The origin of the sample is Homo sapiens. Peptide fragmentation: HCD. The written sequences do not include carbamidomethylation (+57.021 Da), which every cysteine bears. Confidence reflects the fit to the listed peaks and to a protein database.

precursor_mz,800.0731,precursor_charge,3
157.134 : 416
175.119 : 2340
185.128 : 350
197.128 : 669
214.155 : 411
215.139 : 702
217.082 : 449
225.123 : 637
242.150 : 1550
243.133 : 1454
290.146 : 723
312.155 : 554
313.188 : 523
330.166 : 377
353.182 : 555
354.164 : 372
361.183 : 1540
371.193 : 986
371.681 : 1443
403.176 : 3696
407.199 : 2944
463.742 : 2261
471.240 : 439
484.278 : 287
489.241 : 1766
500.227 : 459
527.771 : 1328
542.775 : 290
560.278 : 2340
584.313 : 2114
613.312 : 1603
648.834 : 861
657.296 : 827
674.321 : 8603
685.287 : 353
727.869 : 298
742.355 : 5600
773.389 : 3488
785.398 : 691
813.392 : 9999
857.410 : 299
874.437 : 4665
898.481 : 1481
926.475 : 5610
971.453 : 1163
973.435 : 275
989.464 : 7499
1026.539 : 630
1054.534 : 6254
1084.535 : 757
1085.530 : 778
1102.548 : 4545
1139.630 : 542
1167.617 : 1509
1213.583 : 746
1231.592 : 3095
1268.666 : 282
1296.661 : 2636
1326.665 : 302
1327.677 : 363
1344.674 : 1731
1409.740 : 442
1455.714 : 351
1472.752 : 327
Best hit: RMDPLEAIQLELDTVNAQADR [very high, 99%]
Backbone bonds with an ion: 18 of 20; From protein: Testis-specific Y-encoded-like protein 1 (TSPYL1, Q9H0U9); Neutral mass: 2397.197 Da
Fragment matches:
157.134: int(AI-CO)
175.119: y_1
185.128: int(AI)
214.155: int(IQ-CO)
215.139: int(LE-CO)
217.082: int(DT)
225.123: int(LE-H2O)
242.150: int(IQ)
243.133: int(LE)
290.146: y_2
312.155: int(LDT-H2O)
313.188: int(AIQ)
330.166: int(LDT)
353.182: int(QLE-H2O)
361.183: y_3
371.193: int(QLE)
371.681: b_6^2
403.176: b_3
407.199: b_7^2
463.742: b_8^2
484.278: int(IQLE)
489.241: y_4
500.227: b_4
527.771: b_9^2
542.775: y_10-H2O^2
560.278: y_5
584.313: b_10^2
613.312: b_5
648.834: b_11^2
657.296: y_6-NH3
674.321: y_6
727.869: y_13-H2O^2
742.355: b_6
773.389: y_7
785.398: a_7
813.392: b_7
857.410: y_8-NH3
874.437: y_8
898.481: a_8
926.475: b_8
971.453: y_9-H2O
989.464: y_9
1026.539: a_9
1054.534: b_9
1084.535: y_10-H2O
1085.530: y_10-NH3
1102.548: y_10
1139.630: a_10
1167.617: b_10
1213.583: y_11-H2O
1231.592: y_11
1268.666: a_11
1296.661: b_11
1326.665: y_12-H2O
1327.677: y_12-H2O 13C
1344.674: y_12
1409.740: b_12
1455.714: y_13-NH3